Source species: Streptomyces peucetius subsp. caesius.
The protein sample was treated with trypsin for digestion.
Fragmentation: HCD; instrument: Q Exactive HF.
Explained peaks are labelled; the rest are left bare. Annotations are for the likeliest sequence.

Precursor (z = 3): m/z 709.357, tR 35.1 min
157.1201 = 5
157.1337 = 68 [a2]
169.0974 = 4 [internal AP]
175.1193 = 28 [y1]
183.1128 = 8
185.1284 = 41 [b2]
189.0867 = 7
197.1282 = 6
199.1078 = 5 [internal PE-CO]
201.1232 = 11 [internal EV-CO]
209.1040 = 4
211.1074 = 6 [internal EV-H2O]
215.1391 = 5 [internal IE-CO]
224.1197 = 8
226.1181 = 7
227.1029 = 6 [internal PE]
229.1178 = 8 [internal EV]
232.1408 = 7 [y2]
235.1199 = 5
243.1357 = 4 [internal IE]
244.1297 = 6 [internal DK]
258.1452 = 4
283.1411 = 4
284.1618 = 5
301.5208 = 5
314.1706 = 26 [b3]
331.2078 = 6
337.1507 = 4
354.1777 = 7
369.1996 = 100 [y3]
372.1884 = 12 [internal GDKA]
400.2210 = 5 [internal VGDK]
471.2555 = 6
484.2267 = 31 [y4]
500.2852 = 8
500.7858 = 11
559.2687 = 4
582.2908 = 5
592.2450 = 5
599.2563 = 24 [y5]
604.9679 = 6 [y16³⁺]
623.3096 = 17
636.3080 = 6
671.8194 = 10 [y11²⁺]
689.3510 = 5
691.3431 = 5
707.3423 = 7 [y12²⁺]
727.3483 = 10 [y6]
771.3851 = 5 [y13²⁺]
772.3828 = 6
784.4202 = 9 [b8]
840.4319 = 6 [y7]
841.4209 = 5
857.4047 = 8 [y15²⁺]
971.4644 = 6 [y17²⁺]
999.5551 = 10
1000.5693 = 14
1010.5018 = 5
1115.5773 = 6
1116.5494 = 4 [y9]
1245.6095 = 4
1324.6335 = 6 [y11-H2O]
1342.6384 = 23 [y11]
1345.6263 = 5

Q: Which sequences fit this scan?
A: AIEVGDKAPEFELKDN(+0.98)HGR (confidence 0.99)